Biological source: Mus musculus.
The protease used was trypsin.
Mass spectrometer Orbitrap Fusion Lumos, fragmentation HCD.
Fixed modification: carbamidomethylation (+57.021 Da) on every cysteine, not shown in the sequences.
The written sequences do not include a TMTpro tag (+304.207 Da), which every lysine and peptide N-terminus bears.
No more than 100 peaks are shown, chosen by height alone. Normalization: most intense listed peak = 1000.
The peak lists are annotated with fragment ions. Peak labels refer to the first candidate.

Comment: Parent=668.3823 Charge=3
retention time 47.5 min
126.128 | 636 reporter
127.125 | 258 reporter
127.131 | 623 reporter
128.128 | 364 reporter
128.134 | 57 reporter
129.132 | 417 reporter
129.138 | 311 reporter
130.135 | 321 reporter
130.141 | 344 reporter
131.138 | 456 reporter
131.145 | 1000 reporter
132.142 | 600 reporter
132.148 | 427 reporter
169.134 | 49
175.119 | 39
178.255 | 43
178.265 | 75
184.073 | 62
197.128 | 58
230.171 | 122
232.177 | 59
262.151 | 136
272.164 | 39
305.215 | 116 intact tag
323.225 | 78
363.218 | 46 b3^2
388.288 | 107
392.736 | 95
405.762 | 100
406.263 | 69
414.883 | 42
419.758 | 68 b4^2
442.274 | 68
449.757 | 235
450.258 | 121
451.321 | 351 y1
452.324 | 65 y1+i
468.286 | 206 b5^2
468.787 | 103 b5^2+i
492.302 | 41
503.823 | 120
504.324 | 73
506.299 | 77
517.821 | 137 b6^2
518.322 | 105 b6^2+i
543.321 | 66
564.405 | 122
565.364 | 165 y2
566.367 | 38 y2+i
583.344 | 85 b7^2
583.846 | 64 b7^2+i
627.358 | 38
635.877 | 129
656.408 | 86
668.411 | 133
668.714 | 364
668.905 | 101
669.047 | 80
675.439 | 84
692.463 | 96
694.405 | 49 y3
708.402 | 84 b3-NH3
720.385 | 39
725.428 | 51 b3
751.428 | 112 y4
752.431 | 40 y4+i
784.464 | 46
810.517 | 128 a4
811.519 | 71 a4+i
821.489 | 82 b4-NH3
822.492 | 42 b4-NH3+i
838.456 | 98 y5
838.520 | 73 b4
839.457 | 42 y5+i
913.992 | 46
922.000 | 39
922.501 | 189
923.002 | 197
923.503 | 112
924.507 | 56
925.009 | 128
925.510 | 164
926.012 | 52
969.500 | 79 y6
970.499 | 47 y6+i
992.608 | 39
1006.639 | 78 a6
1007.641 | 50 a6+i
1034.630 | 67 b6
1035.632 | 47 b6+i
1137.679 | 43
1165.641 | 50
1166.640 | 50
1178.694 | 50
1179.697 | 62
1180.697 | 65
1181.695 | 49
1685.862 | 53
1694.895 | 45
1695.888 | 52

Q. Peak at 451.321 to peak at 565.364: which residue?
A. The residue matching the gap of 114.043 is asparagine (N), residue mass 114.043.

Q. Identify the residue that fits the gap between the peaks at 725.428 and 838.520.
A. Peak-to-peak difference 113.092; matches leucine or isoleucine (L/I), residue mass 113.084.

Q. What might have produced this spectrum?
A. RTYIPVMSGENK (prob. 0.99)